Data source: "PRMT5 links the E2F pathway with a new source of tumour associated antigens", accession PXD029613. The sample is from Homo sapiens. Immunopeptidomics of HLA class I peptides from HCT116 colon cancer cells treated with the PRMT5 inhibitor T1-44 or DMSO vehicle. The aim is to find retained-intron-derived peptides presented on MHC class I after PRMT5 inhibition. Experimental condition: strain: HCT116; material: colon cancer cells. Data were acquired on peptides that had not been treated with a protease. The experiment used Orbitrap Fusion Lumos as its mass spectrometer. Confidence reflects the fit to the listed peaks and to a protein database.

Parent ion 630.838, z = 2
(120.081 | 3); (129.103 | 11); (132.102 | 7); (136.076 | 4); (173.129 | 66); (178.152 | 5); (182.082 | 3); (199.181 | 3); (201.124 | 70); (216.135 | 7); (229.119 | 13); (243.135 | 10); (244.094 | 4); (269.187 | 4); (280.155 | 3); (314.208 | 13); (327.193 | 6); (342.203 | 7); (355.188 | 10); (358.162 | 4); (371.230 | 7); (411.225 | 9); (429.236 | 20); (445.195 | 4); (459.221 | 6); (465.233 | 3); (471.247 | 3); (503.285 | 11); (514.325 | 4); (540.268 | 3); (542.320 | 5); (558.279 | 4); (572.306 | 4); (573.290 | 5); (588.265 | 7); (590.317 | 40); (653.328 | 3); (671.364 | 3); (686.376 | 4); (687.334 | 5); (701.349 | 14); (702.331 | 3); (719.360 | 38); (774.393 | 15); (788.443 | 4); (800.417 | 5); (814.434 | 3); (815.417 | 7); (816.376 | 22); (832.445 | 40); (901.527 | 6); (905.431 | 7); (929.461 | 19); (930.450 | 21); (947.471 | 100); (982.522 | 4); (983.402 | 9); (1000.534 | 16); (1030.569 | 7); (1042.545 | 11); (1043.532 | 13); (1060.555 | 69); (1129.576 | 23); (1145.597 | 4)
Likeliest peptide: SLIDLESKNEL
Assignment confidence: 0.99
Mods: none | Monoisotopic mass: 1259.6609 Da | Intensity explained: 81% | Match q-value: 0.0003 | Protein: Epidermal growth factor receptor kinase substrate 8 (EPS8, Q12929) | Location: 115-125 | Species: Homo sapiens | Precursor neutral mass: 1259.661 Da
Annotation: y1 = 132.102 | a2 = 173.129 | b2 = 201.124 | int. SK = 216.135 | int. ID = 229.119 | y2-H2O = 243.135 | int. NE = 244.094 | b3 = 314.208 | int. LID = 342.203 | y3-NH3 = 358.162 | b4-H2O = 411.225 | b4 = 429.236 | int. DLES = 445.195 | int. ESKN = 459.221 | y8-H2O^2+ = 465.233 | int. IDLE = 471.247 | y4 = 503.285 | a5 = 514.325 | b5 = 542.320 | y5-H2O = 572.306 | y5-NH3 = 573.290 | y5 = 590.317 | b6 = 671.364 | y6-H2O = 701.349 | y6-NH3 = 702.331 | y6 = 719.360 | y7-H2O = 814.434 | y7-NH3 = 815.417 | y7 = 832.445 | y8-H2O = 929.461 | y8-NH3 = 930.450 | y8 = 947.471 | b9-H2O = 982.522 | b9 = 1000.534 | y9-H2O = 1042.545 | y9-NH3 = 1043.532 | y9 = 1060.555 | b10 = 1129.576